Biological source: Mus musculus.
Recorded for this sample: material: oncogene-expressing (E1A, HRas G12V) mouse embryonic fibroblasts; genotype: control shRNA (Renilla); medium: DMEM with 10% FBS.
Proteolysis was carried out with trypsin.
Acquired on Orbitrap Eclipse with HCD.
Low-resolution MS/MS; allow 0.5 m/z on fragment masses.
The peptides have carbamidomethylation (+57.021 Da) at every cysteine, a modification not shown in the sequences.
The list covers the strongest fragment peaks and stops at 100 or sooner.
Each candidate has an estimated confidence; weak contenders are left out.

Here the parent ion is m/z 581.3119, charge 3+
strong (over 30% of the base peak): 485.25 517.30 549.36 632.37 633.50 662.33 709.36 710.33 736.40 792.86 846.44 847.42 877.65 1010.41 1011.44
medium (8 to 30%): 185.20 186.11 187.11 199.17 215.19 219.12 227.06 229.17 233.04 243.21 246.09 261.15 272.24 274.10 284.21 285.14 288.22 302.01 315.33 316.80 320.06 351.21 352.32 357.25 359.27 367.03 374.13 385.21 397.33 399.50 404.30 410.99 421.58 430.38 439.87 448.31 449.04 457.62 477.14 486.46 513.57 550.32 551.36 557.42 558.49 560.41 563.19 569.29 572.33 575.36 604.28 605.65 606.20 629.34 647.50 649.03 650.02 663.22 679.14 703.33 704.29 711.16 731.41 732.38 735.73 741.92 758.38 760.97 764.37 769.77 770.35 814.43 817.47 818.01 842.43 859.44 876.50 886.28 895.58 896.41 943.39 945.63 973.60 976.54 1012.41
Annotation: 288.22 -> y2+ +LR | 359.27 -> y3+ +A | 558.49 -> y5+ +QA | 629.34 -> y6+ +A | 758.38 -> y7+ +E | 859.44 -> y8+ +T | 272.24 -> b2+ +DR | 385.21 -> b3+ +L | 770.35 -> b6+ +QQE | 557.42 -> b9++ +LTE | 357.25 -> a3+ | 430.38 -> y4+ or y8++
Interpretation: DRLQQELTEAQAALR 0.90
Modifications: none
Calculated monoisotopic mass: 1740.9119 Da
Mass error: +1.2 ppm
Cleavages seen: 9 of 14
Species: Mus musculus
Order not shown by the fragments: D1-R2, Q4-E6, Q11-A12, L14-R15